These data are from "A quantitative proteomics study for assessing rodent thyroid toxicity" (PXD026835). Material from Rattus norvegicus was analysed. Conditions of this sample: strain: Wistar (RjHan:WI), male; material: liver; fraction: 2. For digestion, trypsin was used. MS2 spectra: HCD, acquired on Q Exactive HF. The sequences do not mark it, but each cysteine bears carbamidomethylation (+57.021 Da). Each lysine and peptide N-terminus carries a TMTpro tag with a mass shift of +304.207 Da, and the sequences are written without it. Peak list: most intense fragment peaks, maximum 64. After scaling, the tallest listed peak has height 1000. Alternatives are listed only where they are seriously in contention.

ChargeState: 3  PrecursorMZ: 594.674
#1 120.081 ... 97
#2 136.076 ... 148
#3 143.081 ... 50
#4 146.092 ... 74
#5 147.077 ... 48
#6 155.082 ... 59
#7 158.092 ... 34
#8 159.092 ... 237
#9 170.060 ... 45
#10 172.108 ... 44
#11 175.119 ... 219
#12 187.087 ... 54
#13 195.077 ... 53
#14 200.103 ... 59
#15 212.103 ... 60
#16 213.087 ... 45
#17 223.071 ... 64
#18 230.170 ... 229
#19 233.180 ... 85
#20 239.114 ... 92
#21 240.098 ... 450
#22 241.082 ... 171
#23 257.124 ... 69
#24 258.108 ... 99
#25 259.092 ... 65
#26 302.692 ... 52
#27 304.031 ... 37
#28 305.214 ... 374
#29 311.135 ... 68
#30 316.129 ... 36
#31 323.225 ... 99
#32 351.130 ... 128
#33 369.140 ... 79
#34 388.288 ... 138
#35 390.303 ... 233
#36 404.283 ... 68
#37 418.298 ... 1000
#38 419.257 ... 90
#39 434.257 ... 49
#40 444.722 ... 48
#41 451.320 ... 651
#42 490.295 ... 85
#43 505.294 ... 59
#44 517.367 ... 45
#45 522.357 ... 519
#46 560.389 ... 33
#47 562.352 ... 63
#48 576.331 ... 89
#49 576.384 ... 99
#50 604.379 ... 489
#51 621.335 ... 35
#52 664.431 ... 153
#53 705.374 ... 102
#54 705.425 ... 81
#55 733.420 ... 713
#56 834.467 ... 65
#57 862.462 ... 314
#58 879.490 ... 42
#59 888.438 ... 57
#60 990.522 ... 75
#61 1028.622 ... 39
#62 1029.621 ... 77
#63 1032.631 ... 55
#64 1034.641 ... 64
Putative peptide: LWEEQQAAAK (0.99)
Mods: only the fixed ones; Formula: C68[13C]14H130N16[15N]4O23; Calculated mass: 1780.9969 Da; Explained intensity: 66%; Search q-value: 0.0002; Protein: Glucosidase 2 subunit beta (Prkcsh, F7EM53); Position in protein: 196-205; Protein's organism: Rattus norvegicus; Stretches of unproven order: none
Annotation:
y1: 451.320
y2: 522.357
y4: 664.431
b1: 418.298
b2: 604.379
b3: 733.420
b4: 862.462
b5: 990.522
a1: 390.303
a2: 576.384
a3: 705.425
a4: 834.467
internal AA: 143.081
internal QA-CO: 172.108
internal QA: 200.103
internal EQ-H2O: 240.098
internal EE-H2O: 241.082
internal QQ: 257.124
internal EQ: 258.108
internal EE: 259.092
internal WE: 316.129
immonium W: 159.092
intact tag: 305.214